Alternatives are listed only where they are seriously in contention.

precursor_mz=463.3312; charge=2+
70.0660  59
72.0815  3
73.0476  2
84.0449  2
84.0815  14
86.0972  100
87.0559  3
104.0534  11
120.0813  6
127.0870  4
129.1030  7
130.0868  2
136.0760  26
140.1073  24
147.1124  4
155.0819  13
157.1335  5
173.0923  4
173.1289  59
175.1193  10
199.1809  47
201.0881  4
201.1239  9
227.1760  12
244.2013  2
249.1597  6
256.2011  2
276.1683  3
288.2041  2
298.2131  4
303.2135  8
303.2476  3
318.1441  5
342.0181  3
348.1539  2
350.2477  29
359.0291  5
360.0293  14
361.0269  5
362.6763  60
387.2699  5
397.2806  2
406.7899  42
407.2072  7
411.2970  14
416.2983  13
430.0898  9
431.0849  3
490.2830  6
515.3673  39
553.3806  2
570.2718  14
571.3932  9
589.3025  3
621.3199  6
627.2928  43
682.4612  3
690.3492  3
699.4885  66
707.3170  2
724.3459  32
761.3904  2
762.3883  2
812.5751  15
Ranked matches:
1. ILK(prop)VIRK - 65%
2. LLK(prop)VIRK - 25%
Measured neutral mass: 924.648 Da
Identified fragments for the first candidate: 86.0972 (L/I immonium); 699.4885 (y5); 199.1809 (a2); 406.7899 (y6^2+); 515.3673 (y4); 350.2477 (y5^2+); 812.5751 (y6); 84.0815 (K-NH3 immonium); 411.2970 (b3); 416.2983 (y3); 227.1760 (b2); 303.2135 (y2); 129.1030 (y1-H2O); 298.2131 (int LK(prop)); 147.1124 (y1); 72.0815 (V immonium); 682.4612 (y5-NH3); 553.3806 (int K(prop)VIR); 130.0868 (y1-NH3); 397.2806 (int LK(prop)V)

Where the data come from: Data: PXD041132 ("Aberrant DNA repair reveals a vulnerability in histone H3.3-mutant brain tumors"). The material is from Homo sapiens. Proteolysis was carried out with trypsin. Spectra were recorded on Q Exactive HF using HCD fragmentation.